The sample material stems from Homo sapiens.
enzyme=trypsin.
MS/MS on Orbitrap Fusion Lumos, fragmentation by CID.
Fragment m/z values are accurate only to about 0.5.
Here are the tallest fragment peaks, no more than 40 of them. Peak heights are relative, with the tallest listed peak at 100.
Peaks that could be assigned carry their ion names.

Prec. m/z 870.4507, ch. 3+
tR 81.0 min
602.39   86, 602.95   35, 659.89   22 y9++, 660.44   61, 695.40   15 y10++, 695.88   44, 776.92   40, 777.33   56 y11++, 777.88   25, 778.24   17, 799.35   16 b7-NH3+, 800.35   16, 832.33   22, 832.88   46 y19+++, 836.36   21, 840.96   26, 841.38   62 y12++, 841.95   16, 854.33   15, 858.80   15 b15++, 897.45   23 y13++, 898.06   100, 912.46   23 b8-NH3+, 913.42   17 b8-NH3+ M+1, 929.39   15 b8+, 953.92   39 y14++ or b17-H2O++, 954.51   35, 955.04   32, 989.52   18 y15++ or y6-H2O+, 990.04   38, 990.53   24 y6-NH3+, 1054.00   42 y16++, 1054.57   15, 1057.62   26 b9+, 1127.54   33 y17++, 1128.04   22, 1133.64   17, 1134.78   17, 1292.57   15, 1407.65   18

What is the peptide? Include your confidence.
NNQFQALLQYADPVNAHYAK(tmtpro)
Match confidence: 99%

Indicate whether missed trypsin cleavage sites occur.
No missed sites.